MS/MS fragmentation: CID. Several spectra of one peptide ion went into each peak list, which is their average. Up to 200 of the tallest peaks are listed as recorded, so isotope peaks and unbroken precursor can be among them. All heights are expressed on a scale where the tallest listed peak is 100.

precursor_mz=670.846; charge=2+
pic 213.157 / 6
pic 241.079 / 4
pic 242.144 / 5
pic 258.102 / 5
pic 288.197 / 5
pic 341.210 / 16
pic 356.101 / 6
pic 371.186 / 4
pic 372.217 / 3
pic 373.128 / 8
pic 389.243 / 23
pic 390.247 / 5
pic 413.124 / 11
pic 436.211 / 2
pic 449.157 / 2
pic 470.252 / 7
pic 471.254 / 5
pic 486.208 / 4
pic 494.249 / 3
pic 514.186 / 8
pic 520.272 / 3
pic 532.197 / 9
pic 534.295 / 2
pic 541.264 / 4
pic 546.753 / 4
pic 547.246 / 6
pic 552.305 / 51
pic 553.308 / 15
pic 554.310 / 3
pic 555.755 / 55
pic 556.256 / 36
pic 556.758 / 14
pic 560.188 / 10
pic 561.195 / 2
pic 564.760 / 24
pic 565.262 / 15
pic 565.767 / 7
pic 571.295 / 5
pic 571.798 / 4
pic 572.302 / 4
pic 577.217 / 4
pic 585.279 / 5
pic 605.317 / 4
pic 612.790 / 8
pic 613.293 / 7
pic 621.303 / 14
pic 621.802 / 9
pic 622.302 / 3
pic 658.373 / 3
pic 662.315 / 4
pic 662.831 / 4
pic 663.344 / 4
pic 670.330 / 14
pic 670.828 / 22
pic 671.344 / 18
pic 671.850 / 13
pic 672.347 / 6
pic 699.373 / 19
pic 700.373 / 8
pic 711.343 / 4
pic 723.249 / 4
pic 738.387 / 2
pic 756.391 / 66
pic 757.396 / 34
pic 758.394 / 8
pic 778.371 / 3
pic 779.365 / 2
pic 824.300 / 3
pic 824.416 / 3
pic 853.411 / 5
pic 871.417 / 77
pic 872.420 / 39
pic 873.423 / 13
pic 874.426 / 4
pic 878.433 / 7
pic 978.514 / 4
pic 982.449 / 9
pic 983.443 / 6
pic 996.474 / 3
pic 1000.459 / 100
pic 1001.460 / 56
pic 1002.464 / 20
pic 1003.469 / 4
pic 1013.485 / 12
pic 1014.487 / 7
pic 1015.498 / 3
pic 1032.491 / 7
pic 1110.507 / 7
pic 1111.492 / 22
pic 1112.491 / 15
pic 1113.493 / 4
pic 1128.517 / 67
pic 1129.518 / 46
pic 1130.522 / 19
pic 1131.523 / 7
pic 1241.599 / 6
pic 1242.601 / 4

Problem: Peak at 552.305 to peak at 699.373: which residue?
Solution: Gap: 147.068 | Match: phenylalanine (F) | Residue mass: 147.068

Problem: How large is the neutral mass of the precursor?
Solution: Take the m/z, subtract 1.00728, multiply what remains by 2, and you get 1339.677 Da.

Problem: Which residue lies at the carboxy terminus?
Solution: Arginine (R)

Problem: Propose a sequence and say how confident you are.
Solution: VLQEDGFYTIR
Probability correct: 99%

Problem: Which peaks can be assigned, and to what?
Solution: 1000.459 y8; 871.417 y7; 1128.517 y9; 756.391 y6; 1001.460 y8 isotope; 555.755 y9-H2O++; 552.305 y4; 1129.518 y9 isotope; 872.420 y7 isotope; 556.256 y9-H2O++ isotope; 757.396 y6 isotope; 564.760 y9++; 389.243 y3; 1111.492 y9-NH3; 670.828 prec++; 1002.464 y8 2nd isotope; 1130.522 y9 2nd isotope; 699.373 y5; 341.210 b3; 553.308 y4 isotope; 565.262 y9++ isotope; 1112.491 y9-NH3 isotope; 556.758 y9-H2O++ 2nd isotope; 621.303 y10++; 873.423 y7 2nd isotope; 982.449 y8-H2O; 621.802 y10++ isotope; 700.373 y5 isotope; 373.128 int. QED; 612.790 y10-NH3++; 758.394 y6 2nd isotope; 470.252 b4; 565.767 y9++ 2nd isotope; 613.293 y10-NH3++ isotope; 1110.507 y9-H2O; 1131.523 y9 3rd isotope; 213.157 b2; 983.443 y8-H2O isotope; 1241.599 y10; 853.411 y7-H2O; 390.247 y3 isotope; 288.197 y2; 585.279 b5; 258.102 int. QE; 471.254 b4 isotope; 242.144 int. LQ; 874.426 y7 3rd isotope; 1242.601 y10 isotope; 1003.469 y8 3rd isotope; 371.186 int. LQE; 662.315 prec-NH3++; 1113.493 y9-NH3 2nd isotope; 486.208 int. LQED; 554.310 y4 2nd isotope; 622.302 y10++ 2nd isotope; 372.217 y3-NH3; 738.387 y6-H2O; 534.295 y4-H2O; 449.157 int. EDGF; 436.211 y7++

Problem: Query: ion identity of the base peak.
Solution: The annotation at m/z 1000.459 is y8, which stands for the last 8 residues (EDGFYTIR), charge 1+.

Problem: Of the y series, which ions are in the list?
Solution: y2, y3, y4, y5, y6, y7, y8, y9 and y10.